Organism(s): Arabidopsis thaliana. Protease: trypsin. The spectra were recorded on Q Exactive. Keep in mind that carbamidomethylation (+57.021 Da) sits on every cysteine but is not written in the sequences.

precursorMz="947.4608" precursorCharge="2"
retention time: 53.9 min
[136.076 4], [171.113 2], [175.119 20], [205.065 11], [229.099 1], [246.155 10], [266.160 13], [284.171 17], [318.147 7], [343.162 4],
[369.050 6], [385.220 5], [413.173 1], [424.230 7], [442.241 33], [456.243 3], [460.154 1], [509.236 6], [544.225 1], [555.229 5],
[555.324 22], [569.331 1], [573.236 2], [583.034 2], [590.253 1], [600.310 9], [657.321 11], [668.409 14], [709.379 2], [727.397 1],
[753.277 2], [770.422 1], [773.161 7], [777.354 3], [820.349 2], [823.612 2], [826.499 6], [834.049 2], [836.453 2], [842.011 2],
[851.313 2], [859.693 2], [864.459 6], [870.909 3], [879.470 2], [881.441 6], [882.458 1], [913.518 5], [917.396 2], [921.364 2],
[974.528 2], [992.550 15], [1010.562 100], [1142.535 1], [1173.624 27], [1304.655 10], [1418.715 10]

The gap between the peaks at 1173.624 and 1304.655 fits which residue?
Observed difference: 131.031. Matching residue: methionine (M). Residue mass: 131.040.

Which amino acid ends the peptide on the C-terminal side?
Lysine (K).

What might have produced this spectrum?
LGM[Oxidation]GTNMYPSSALLGTHK
Probability: 99%

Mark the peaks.
136.076 (immonium Y); 171.113 (b2); 205.065 (internal-GM[Oxidation]); 266.160 (y2-H2O); 284.171 (y2); 318.147 (b3); 343.162 (internal-PSSA); 385.220 (y3); 424.230 (y4-H2O); 442.241 (y4); 456.243 (internal-PSSAL); 555.324 (y5); 569.331 (internal-PSSALL); 573.236 (b6-NH3); 590.253 (b6); 668.409 (y6); 913.518 (y9); 992.550 (y10-H2O); 1010.562 (y10); 1173.624 (y11); 1304.655 (y12); 1418.715 (y13)